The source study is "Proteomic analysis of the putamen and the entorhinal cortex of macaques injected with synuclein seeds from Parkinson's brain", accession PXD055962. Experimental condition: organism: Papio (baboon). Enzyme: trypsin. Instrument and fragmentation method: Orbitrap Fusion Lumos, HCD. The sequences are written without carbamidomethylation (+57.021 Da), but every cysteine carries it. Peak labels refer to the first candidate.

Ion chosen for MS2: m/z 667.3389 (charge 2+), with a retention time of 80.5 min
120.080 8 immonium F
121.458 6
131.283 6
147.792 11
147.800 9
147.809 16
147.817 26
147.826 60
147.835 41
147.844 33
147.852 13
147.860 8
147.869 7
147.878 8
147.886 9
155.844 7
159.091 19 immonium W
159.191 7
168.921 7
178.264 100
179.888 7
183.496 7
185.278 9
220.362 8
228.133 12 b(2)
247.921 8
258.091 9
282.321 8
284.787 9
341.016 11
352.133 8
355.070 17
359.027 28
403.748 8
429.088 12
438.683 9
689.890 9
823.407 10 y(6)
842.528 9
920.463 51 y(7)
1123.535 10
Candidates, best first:
#1 LNWPCLDFLR (prob. 0.90)
Chemical formula: C62H92N16O15S | Error: -1.2 ppm | Backbone bonds with an ion: 3 of 9 | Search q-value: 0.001 | Measured neutral mass: 1332.663 Da | Order not shown by the fragments: L1-N2, C5-R10